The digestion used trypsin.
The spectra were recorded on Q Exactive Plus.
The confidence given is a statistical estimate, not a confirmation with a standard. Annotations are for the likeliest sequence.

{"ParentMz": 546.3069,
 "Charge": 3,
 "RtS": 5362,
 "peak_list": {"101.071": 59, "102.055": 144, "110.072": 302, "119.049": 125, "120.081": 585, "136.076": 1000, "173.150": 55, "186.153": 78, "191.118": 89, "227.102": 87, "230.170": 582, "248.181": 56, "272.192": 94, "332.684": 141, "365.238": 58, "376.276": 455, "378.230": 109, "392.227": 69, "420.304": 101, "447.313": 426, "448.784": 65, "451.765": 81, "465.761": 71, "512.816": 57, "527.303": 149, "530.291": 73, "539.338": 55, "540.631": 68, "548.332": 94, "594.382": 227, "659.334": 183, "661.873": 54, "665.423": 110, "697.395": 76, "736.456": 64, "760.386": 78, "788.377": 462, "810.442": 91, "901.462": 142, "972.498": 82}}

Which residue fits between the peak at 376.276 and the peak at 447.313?
gap=71.037; residue=alanine (A); residue mass=71.037

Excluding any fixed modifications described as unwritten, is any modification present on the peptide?
Yep: a TMT 6/10/11-plex tag on the N-terminus and a TMT 6/10/11-plex tag on K10.

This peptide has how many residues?
Peptide length = 10 residues.

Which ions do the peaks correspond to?
y(1) +K(tmt) = 376.276; y(2) +A = 447.313; y(3) +F = 594.382; y(4) +A = 665.423; y(5) +A = 736.456; b(2) +(tmt)-WN = 530.291; b(3) +E = 659.334; b(4) +E = 788.377; b(5) +L = 901.462; b(6) +A = 972.498; a(4) = 760.386; precursor-NH3(3+) = 540.631; imm E = 102.055; imm F = 120.081; whole tag = 230.170

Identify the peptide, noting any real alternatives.
#1 (tmt)-WNEELAAFAK(tmt) (high)

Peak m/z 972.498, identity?
m/z 972.498 represents b(6), namely the first 6 residues (WNEELA), charge 1+.